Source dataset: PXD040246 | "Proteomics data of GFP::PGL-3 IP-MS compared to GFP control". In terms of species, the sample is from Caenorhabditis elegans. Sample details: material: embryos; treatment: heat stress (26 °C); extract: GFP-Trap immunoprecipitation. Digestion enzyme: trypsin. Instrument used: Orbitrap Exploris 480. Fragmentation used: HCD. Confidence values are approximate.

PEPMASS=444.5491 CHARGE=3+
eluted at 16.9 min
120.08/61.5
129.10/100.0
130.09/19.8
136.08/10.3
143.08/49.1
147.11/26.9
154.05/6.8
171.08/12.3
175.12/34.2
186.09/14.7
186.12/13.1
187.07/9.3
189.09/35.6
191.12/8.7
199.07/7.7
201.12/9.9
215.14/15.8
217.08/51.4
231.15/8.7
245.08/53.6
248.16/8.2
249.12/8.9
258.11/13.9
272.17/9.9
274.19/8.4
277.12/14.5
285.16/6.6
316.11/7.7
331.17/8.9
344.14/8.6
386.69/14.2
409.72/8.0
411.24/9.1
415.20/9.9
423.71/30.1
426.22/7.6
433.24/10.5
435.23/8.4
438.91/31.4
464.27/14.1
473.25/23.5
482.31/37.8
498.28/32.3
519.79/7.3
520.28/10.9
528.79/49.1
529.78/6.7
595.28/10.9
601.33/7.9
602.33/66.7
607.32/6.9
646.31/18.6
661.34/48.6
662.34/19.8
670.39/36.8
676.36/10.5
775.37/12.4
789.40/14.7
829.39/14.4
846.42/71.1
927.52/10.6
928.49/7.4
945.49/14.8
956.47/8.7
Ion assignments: y1 at 175.12, y2 at 274.19, y3 at 411.24, y4 at 498.28, y5 at 661.34, y5++ at 331.17, y6 at 789.40, y7 at 846.42, y7++ at 423.71, y8 at 945.49, y8++ at 473.25, y10++ at 595.28, b2 at 143.08, b3 at 258.11, y6-NH3++ at 386.69, y7-NH3 at 829.39, y7-NH3++ at 415.20, int VGQ at 285.16, int ADE at 316.11, int DEV at 344.14, imm(Y) at 136.08
Rank 1: AADEVGQYSHVR (confidence 99%)
Theoretical neutral mass: 1330.6266 Da; Precursor error: -0.8 ppm; Share of listed intensity explained: 33%; Protein: Small ribosomal subunit protein uS2m (mrps-2, O17004); Position in protein: 151-162; Measured neutral mass: 1330.625 Da